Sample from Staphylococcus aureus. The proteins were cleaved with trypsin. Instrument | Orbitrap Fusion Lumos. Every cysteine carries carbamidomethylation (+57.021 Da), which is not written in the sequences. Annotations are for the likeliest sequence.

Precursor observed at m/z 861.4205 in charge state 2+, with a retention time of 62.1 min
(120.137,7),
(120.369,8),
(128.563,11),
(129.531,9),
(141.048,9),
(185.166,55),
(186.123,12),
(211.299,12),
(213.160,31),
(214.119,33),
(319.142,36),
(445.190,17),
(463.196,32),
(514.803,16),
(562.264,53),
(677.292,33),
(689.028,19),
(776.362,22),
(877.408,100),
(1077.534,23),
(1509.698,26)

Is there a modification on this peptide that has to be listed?
None.

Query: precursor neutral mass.
1720.826 Da, obtained as 2 × (m/z − 1.00728).

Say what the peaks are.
{"a2": 185.166, "b2": 213.160, "y2": 319.142, "y4-H2O": 445.190, "y4": 463.196, "y5": 562.264, "y6": 677.292, "y7": 776.362, "y8": 877.408, "y10": 1077.534}

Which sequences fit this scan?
{"VLTDDTTVTVDVGSHY": "90%"}

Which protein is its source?
ORF11 protein (ORF11, Q8GAX2), residues 378 to 393; number of other genes with the same peptide: 3.